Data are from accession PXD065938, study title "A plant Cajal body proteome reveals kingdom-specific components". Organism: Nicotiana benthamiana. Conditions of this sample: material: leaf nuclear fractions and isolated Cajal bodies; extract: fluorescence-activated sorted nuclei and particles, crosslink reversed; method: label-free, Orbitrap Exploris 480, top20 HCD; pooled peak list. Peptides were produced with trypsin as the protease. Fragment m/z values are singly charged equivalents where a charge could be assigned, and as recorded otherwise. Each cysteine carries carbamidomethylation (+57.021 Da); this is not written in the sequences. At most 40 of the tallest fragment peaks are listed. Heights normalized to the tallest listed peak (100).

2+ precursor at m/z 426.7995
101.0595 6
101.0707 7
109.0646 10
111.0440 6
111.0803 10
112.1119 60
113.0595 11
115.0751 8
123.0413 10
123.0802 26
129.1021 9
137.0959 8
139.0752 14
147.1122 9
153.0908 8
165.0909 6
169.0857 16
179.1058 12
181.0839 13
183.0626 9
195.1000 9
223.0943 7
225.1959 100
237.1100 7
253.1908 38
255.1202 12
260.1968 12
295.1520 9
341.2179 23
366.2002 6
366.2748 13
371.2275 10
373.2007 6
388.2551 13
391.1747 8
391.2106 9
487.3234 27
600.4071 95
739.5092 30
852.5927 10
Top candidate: [Delta:H(2)C(2)]-LLLVQLK
Probability correct: 0.40
Observed mass: 851.584 Da
Fragment annotation: imm. Q = 101.0707; a1 = 112.1119; y1-H2O = 129.1021; y1 = 147.1122; a2 = 225.1959; b2 = 253.1908; y2 = 260.1968; internal LVQ = 341.2179; b3 = 366.2748; y3-NH3 = 371.2275; y3 = 388.2551; y4 = 487.3234; y5 = 600.4071; p = 852.5927